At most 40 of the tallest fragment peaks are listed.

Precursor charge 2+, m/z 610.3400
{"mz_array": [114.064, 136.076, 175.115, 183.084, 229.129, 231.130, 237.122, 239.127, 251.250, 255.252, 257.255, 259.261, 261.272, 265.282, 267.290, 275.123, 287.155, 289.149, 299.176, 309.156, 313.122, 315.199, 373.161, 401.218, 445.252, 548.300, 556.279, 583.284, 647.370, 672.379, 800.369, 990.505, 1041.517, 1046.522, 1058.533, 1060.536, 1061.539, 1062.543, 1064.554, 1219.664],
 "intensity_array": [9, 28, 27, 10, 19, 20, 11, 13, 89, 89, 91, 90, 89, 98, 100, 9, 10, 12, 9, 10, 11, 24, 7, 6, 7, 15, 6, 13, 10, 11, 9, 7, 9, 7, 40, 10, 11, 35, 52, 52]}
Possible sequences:
* [TMTpro]-NEVQAGAAR: more likely than not, 80%
Annotated peaks: y2-NH3 (229.129), y8(2+) (401.218), y5 (445.252), b2 (548.300), y6-NH3 (556.279), b3 (647.370), y7 (672.379), parent (1219.664)

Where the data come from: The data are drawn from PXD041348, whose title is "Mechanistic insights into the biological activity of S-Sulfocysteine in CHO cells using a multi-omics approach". Sample organism: Cricetulus griseus. Sample details: run type: fraction series; strain: CHO-K1 GS; material: cells; extract: tryptic peptides, high pH reversed-phase fraction; fraction: fraction 1. Cleavage enzyme: trypsin. The experiment used timsTOF Pro as its mass spectrometer.